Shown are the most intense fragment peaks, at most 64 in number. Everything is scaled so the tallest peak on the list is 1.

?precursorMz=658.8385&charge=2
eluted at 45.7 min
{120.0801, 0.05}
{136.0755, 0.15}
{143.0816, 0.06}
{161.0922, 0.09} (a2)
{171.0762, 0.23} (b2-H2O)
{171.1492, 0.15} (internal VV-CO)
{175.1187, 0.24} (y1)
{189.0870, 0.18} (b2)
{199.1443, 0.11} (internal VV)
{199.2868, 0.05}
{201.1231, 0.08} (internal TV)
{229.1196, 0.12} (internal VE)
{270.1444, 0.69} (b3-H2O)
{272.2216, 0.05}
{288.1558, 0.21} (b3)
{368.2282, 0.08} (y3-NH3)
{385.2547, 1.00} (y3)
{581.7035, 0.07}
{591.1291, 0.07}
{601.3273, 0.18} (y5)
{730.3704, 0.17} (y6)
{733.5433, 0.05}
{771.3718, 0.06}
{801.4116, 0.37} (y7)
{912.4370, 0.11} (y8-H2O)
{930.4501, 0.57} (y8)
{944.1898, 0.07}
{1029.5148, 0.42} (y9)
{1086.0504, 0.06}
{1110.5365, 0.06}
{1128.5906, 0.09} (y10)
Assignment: STVVEAETDPIR
P(correct): 99%
Alternative assignments: none close
PTMs: none
Intensity explained: 87%
Bond coverage: 8 of 11
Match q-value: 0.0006
Species: Salpingoeca rosetta
Neutral mass: 1315.662 Da
Stretches of unproven order: S1-T2, T8-D9, P10-I11

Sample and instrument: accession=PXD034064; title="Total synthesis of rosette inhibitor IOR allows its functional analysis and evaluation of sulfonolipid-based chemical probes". The proteins underwent trypsin digestion.